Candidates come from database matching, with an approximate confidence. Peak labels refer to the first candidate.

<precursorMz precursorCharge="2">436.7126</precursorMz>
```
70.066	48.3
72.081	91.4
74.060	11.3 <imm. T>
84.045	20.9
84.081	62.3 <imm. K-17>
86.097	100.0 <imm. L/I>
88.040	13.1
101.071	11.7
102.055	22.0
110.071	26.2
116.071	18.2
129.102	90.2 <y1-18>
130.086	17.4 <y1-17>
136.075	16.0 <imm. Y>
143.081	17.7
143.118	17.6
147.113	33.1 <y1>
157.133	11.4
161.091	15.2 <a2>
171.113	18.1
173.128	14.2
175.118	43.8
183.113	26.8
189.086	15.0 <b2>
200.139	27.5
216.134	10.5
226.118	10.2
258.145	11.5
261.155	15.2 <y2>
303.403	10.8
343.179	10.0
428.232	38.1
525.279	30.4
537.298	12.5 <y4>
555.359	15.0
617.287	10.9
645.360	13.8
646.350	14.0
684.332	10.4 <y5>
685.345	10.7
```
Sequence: STM(ox)LYNK
Confidence: secure, 99%
Formula: C37H61N9O13S | Calculated monoisotopic mass: 871.4110 Da | Explained intensity: 39% | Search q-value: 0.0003 | Observed mass: 871.411 Da

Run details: Source species: Homo sapiens. Sample conditions: strain: HSkMC; material: skeletal muscle cells; genotype: overexpression of Flag-tagged cFeimin; treatment: adenoviral infection; bait Flag-cFeimin; time: 48 h differentiation; extract: anti-Flag (DYKDDDK) agarose pull-down; fraction: gel region 75-150 kDa. The peptides come from proteins digested with trypsin. These are HCD spectra acquired on Orbitrap Fusion.